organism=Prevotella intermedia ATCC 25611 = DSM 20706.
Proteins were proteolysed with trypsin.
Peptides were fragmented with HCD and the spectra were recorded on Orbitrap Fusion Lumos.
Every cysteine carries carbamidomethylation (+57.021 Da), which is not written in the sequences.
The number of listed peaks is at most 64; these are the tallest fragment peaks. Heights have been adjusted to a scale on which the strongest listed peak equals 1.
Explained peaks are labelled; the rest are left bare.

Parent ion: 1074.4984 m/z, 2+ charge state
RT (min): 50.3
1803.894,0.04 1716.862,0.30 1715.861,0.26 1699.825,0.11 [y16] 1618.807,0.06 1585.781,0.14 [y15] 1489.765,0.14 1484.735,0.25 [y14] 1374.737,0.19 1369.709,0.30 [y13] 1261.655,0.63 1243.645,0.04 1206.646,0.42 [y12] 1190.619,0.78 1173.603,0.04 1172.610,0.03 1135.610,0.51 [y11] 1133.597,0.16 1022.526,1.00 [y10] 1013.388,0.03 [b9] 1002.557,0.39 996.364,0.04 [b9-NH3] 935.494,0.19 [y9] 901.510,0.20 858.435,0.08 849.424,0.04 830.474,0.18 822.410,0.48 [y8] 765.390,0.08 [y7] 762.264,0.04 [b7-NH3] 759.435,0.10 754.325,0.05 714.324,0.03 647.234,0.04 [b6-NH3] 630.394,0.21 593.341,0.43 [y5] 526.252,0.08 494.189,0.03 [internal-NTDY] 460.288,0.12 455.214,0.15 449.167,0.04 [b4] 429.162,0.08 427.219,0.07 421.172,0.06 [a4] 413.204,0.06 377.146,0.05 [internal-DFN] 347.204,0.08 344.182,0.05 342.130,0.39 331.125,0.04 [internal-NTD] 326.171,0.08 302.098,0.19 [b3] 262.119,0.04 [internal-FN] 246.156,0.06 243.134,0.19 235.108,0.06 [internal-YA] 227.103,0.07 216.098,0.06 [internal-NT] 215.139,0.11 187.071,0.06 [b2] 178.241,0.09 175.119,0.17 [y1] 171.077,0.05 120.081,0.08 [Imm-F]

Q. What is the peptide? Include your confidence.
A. GEDFNTDYAISLGGDGTFLR 0.99

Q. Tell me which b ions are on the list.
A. b2, b3, b4 and b9.

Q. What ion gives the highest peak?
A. The ion observed at m/z 1022.526 is y10. It represents the last 10 residues (SLGGDGTFLR), charge 1+.

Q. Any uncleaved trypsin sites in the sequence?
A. No missed cleavages.